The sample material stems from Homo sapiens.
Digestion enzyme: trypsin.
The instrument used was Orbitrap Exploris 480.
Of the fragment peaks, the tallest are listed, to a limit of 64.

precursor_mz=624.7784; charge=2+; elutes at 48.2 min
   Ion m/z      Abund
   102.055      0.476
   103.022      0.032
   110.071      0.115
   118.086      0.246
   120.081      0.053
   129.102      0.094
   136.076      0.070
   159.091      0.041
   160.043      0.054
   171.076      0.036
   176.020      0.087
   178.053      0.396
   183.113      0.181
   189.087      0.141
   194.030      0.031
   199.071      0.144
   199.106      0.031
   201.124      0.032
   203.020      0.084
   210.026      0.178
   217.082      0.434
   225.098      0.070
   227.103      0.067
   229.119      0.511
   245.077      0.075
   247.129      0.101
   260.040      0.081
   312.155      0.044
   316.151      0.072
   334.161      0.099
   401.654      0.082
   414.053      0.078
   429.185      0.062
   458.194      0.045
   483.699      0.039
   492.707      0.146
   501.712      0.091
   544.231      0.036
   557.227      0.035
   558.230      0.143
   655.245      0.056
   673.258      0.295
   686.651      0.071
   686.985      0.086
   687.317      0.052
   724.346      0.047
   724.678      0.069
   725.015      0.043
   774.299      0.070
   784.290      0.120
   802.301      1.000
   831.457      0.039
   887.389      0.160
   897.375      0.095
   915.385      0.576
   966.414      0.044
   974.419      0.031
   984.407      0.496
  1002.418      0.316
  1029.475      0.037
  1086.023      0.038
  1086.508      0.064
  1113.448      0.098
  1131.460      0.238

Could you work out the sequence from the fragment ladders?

The 2+ precursor ion, m/z 624.7784, has neutral mass 1247.542 Da.

In the y series, reading runs from the C-terminus and begins at water plus a proton (19.018):
y1 118.086: +99.068 = V
y2 247.129: +129.043 = E
y3 334.161: +87.032 = S
Interval from the last y ion to the full peptide (MH+): 914.39 = a gap, left open

The b series is read from the N-terminus and starts from a proton (1.007):
b2 225.098: +224.091 = a gap consistent with H + S
b4 429.185: +204.087 = a gap consistent with F + G
b5 558.230: +129.045 = E
b6 673.258: +115.028 = D
b7 802.301: +129.043 = E
b8 915.385: +113.084 = L/I
b9 1002.418: +87.033 = S
b10 1131.460: +129.042 = E
MH+ minus water minus the last b ion: 99.08 = V

What the steps support is {224.091}{204.087}EDELSEV; they leave the rest open. Mass does not tell L from I, so L stands for either.

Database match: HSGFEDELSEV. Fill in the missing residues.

224.091 = HS (calculated 224.091)
204.087 = GF (calculated 204.090)
Peptide mass: 1247.531 Da (calculated).

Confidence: 0.99
Ion assignments: 102.055 = E immonium; 110.071 = H immonium; 118.086 = y1; 120.081 = F immonium; 183.113 = internal LS-H2O; 189.087 = internal SE-CO; 199.071 = internal SE-H2O; 201.124 = internal LS; 217.082 = internal SE; 225.098 = b2; 229.119 = y2-H2O; 245.077 = internal ED; 247.129 = y2; 316.151 = y3-H2O; 334.161 = y3; 401.654 = b7^2; 429.185 = b4; 458.194 = b8^2; 492.707 = b9-H2O^2; 501.712 = b9^2; 557.227 = b10-H2O^2; 558.230 = b5; 655.245 = b6-H2O; 673.258 = b6; 784.290 = b7-H2O; 802.301 = b7; 887.389 = a8; 897.375 = b8-H2O; 915.385 = b8; 974.419 = a9; 984.407 = b9-H2O; 1002.418 = b9; 1113.448 = b10-H2O; 1131.460 = b10